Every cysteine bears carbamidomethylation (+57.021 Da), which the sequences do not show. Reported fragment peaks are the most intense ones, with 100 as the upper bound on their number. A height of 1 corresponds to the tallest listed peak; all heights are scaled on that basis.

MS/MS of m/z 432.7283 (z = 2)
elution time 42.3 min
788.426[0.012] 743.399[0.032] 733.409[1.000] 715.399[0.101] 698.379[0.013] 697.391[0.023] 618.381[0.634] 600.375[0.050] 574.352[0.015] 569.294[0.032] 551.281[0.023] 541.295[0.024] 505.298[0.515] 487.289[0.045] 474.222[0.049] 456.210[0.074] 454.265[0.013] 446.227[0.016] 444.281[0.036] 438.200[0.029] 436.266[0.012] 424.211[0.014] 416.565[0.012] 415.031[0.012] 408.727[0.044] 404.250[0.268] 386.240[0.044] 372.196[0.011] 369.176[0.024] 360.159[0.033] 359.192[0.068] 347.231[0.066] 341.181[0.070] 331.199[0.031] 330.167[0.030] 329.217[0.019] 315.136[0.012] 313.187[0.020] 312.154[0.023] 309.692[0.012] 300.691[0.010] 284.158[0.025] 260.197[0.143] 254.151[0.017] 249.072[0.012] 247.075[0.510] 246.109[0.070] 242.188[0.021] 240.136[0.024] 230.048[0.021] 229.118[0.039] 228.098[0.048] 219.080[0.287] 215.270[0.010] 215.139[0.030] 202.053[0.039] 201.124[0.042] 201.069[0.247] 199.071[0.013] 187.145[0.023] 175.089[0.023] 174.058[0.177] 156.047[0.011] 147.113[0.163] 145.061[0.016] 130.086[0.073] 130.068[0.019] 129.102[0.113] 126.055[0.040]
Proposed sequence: MDLTGSLK
Match confidence: very high
Theoretical neutral mass: 863.4423 Da | Mass error: -0.2 ppm | Explained intensity: 77% | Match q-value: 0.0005 | Neutral mass: 863.442 Da | Order not fixed by the main ion series: none
Peaks accounted for:
  129.102 y_1-H2O
  130.086 y_1-NH3
  145.061 internal GS
  147.113 y_1
  187.145 internal LT-CO
  201.124 internal SL
  215.139 internal LT
  219.080 a_2
  228.098 internal TGS-H2O
  229.118 internal DL
  242.188 y_2-H2O
  246.109 internal TGS
  247.075 b_2
  260.197 y_2
  300.691 y_6-H2O^2
  309.692 y_6^2
  312.154 internal DLT-H2O
  329.217 y_3-H2O
  330.167 internal DLT
  347.231 y_3
  359.192 internal LTGS
  360.159 b_3
  386.240 y_4-H2O
  404.250 y_4
  424.211 p-NH3^2
  487.289 y_5-H2O
  505.298 y_5
  600.375 y_6-H2O
  618.381 y_6
  715.399 y_7-H2O
  733.409 y_7

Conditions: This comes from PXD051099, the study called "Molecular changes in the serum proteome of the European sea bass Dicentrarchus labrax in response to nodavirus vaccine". Sample organism: Dicentrarchus labrax. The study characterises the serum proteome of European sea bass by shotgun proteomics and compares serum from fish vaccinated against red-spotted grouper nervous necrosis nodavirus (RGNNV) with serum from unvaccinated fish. The proteins underwent trypsin digestion. The instrument in this experiment was Orbitrap Exploris 480.